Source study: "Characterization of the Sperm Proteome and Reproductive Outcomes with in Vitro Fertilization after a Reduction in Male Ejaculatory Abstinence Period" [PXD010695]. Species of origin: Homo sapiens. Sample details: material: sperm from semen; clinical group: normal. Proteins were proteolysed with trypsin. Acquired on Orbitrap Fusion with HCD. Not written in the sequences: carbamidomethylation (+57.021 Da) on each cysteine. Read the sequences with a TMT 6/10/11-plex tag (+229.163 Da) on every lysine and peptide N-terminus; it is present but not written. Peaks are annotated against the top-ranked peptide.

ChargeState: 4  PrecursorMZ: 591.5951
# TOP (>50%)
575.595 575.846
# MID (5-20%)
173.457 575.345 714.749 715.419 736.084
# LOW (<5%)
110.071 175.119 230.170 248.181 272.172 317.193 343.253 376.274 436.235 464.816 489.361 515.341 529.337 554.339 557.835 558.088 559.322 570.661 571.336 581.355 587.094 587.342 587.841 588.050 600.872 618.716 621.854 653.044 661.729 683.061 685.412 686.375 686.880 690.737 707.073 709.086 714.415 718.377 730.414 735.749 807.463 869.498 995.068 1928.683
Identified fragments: 175.119 = y1 +R, 317.193 = y3 +AA, 559.322 = y5 +IE, 436.235 = y9³⁺, 718.377 = y10²⁺ +E, 343.253 = b1 +I, 464.816 = b4²⁺ +LKD, 529.337 = b5²⁺ +E, 683.061 = b11³⁺, 730.414 = b13³⁺ +AA, 571.336 = y8-H2O²⁺, 686.375 = y10-CH4SO²⁺, 575.595 = precursor-CH4SO⁴⁺, 587.094 = precursor-H2O⁴⁺, 587.342 = precursor-NH3⁴⁺, 230.170 = cleaved tag, 575.846 = precursor-CH4SO⁴⁺ 13C, 686.880 = y10-CH4SO²⁺ 13C
Leading candidate: ILKDEM(+15.99)NKEIEAAR
Conf.: 0.90
Alternative assignments: none in contention
Chemical formula: C94[13C]12H182N23[15N]3O31S
Error: +0.6 ppm
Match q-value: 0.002
Source protein: Outer dense fiber protein 2 (ODF2, Q5BJF6)
Position in protein: 573-586
Taxon: Homo sapiens
Observed mass: 2362.351 Da
Residues the ladder does not order: L2-D4, M6-E9, I10-E11